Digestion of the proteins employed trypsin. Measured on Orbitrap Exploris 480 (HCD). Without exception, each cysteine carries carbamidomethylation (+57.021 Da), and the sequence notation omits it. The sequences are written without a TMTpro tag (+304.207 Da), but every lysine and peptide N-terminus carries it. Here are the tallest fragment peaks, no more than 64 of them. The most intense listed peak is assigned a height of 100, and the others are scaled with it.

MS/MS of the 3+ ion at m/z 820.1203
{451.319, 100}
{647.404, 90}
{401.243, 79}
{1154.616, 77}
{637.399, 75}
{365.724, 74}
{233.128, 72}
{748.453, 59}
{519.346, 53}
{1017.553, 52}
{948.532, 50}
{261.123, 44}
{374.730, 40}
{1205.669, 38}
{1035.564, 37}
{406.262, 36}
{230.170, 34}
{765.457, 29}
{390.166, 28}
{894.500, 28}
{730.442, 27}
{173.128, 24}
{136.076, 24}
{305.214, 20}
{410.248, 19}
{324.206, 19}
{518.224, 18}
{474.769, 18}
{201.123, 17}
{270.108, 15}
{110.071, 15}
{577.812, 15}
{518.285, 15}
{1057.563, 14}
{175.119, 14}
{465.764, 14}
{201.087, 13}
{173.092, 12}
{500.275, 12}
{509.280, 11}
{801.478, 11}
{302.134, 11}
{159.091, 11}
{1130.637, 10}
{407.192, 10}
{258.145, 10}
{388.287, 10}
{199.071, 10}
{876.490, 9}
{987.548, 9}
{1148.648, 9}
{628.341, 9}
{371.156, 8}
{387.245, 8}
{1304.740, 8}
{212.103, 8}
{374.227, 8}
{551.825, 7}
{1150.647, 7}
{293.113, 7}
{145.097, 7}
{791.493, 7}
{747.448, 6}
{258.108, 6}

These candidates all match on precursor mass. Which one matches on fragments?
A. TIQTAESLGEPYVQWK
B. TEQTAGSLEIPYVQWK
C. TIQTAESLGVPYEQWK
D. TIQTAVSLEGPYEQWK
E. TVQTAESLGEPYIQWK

TIQTAESLGVPYEQWK (C). b and y ion matches: 11 for A, 4 for B, 16 for C, 12 for D and 4 for E.

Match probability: 99%
Matched peaks:
136.076: imm(Y)
145.097: internal-TA-CO
159.091: imm(W)
173.092: internal-TA
173.128: internal-SL-CO
201.087: internal-AE
201.123: internal-SL
233.128: internal-PY-CO
258.108: internal-EQ
258.145: internal-SLG
261.123: internal-PY
293.113: internal-YE
302.134: internal-TAE
305.214: tag ion
390.166: internal-PYE
406.262: b1
451.319: y1
518.224: internal-PYEQ
519.346: b2
577.812: y6 2+
637.399: y2
647.404: b3
730.442: b4-H2O
747.448: y3-H2O
748.453: b4
765.457: y3
801.478: b5-H2O
876.490: y4-H2O
894.500: y4
948.532: b6
1017.553: b7-H2O
1035.564: b7
1057.563: y5
1130.637: b8-H2O
1148.648: b8
1154.616: y6
1205.669: b9
1304.740: b10